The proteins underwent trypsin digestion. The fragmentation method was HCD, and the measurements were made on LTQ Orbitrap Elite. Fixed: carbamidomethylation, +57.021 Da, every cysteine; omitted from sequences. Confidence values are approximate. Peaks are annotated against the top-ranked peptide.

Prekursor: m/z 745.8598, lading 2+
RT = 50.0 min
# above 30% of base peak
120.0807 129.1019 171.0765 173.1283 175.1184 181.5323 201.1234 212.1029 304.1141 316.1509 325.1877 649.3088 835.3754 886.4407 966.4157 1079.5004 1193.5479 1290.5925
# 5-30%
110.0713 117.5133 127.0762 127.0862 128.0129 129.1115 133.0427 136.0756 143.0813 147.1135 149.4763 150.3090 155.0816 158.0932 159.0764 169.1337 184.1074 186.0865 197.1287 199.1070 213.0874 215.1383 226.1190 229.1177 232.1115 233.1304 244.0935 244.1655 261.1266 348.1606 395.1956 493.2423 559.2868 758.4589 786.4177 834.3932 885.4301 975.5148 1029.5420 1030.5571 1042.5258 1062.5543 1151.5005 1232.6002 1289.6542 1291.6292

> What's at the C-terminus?
Arginine [R].

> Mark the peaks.
835.3754 → y8
173.1283 → a2
966.4157 → y9
201.1234 → b2
325.1877 → int(PNL)
175.1184 → y1
1079.5004 → y10
1290.5925 → y12
1193.5479 → y11
649.3088 → y6
133.0427 → imm(C(cam))
395.1956 → b4-NH3
158.0932 → y1-NH3

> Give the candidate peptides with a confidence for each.
VTPNLMGQ[Deamidated]LCGSGR [very high, 98%]

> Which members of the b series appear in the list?
b2.